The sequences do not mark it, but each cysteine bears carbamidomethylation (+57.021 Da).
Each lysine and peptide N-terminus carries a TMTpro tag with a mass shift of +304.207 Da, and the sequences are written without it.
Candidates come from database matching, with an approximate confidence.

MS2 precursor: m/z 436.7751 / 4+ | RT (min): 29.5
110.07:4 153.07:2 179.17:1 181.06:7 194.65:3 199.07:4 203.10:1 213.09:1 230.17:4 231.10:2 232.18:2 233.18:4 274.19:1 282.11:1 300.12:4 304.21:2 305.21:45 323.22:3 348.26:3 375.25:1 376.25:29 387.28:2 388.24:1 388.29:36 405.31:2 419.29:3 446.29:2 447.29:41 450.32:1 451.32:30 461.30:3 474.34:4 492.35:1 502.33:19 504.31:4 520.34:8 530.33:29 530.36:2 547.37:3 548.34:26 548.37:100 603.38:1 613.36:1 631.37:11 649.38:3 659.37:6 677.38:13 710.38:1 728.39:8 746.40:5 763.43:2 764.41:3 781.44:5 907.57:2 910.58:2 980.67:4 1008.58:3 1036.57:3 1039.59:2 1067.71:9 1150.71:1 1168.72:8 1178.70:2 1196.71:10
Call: AATESKPK
Conf.: confident
Chemical formula: C59[13C]21H137N13[15N]6O22 | Mass error: +0.0 ppm | Explained intensity: 70% | Bonds covered: 7 of 7 | Observed mass: 1743.071 Da | Residues the ladder does not order: none
Assignments: y1 at 451.32; y2 at 548.37; y3 at 980.67; y4 at 1067.71; b1 at 376.25; b2 at 447.29; b3 at 548.34; b4 at 677.38; b5 at 764.41; b6 at 1196.71; y2-H2O at 530.36; b3-H2O at 530.33; b4-H2O at 659.37; b5-H2O at 746.40; b6-H2O at 1178.70; a1 at 348.26; a2 at 419.29; a3 at 520.34; a4 at 649.38; a6 at 1168.72; int(TE-CO) at 203.10; int(TE-H2O) at 213.09; int(TE) at 231.10; tag ion at 305.21

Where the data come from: Origin (species): Rattus norvegicus. The sample: material: hippocampus; time: aged (70 weeks old at start); tmt mix: ethanol gavage and water gavage rats; fraction: 9. Peptides were produced with trypsin as the protease. Acquired on Q Exactive HF.